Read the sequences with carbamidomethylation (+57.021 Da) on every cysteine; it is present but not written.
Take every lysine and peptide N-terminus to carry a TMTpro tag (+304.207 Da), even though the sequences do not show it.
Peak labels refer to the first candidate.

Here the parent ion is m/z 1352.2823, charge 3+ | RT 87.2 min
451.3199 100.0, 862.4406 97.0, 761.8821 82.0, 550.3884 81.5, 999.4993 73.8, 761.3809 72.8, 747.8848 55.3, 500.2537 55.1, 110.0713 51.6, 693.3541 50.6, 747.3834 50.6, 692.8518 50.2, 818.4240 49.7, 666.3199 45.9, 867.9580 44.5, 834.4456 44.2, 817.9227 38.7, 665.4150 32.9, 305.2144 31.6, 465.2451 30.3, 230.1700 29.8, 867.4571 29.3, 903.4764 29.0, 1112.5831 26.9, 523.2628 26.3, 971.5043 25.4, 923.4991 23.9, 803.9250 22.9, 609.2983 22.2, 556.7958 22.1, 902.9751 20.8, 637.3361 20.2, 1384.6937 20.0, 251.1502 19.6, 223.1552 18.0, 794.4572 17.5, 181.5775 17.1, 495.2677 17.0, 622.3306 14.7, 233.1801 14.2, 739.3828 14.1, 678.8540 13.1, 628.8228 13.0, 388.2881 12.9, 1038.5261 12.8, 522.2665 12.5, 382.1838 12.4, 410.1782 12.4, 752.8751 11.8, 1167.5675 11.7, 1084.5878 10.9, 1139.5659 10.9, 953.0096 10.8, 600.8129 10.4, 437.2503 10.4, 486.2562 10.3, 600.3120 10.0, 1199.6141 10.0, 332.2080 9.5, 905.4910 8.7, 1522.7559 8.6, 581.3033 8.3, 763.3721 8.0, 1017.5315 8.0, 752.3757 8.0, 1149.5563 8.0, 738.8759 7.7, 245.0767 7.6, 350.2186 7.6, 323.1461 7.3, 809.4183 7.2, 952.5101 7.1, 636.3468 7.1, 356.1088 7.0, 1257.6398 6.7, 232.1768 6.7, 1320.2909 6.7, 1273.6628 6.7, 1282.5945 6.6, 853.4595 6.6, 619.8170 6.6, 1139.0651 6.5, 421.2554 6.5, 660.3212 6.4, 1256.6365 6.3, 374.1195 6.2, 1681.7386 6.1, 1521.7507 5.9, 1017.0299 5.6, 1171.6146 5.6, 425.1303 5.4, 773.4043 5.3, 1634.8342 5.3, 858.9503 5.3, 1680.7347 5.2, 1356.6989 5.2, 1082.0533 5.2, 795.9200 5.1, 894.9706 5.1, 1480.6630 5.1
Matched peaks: imm(H) 110.0713, internal-HI-28 223.1552, internal-ED 245.0767, internal-HI 251.1502, whole tag 305.2144, internal-GQH 323.1461, internal-VHI 350.2186, internal-EED-18 356.1088, internal-EED 374.1195, internal-SGQH 410.1782, internal-HLVA 421.2554, a1 437.2503, y1 451.3199, b1 465.2451, b7^2+ 500.2537, b2 522.2665, y2 550.3884, b8^2+ 556.7958, a3 581.3033, b9^2+ 600.3120, b9^2+ 13C 600.8129, b3 609.2983, b10-18^2+ 619.8170, b10^2+ 628.8228, y3 665.4150, b4 666.3199, b11^2+ 692.8518, b11^2+ 13C 693.3541, b12-18^2+ 752.3757, b12-18^2+ 13C 752.8751, b12^2+ 761.3809, b12^2+ 13C 761.8821, b5 763.3721, y4 794.4572, b13^2+ 817.9227, b13^2+ 13C 818.4240, a6 834.4456, b14-17^2+ 858.9503, b6 862.4406, b14^2+ 867.4571, b14^2+ 13C 867.9580, b15^2+ 902.9751, b15^2+ 13C 903.4764, y5-18 905.4910, y5 923.4991, b16^2+ 952.5101, b16^2+ 13C 953.0096, a7 971.5043, b7 999.4993, b17^2+ 1017.0299, b17^2+ 13C 1017.5315, y6 1038.5261, a8 1084.5878, b8 1112.5831, b19^2+ 1139.0651, b19^2+ 13C 1139.5659, y7-18 1149.5563, y7 1167.5675, a9 1171.6146, b9 1199.6141, b10 1256.6365, b10 13C 1257.6398, y8 1282.5945, a11 1356.6989, b11 1384.6937, y10-98 1480.6630, b12 1521.7507, b12 13C 1522.7559, b13 1634.8342, y12-98 1680.7347, y12-98 13C 1681.7386
Ranked matches: {"CGSGPVHISGQHLVAVEEDAES[+79.9663]EDEDEEDVK": 0.99}
Mods: phosphorylation on S22
Theoretical neutral mass: 4053.8284 Da
Error: -0.8 ppm
Protein: Nucleophosmin (Npm1, Q61937)
Precursor neutral mass: 4053.825 Da

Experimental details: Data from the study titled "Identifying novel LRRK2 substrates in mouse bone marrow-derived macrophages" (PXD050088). The sample was prepared from Mus musculus. Recorded for this sample: material: bone marrow-derived macrophages. The proteins were cleaved with trypsin. Instrument: Orbitrap Eclipse, HCD.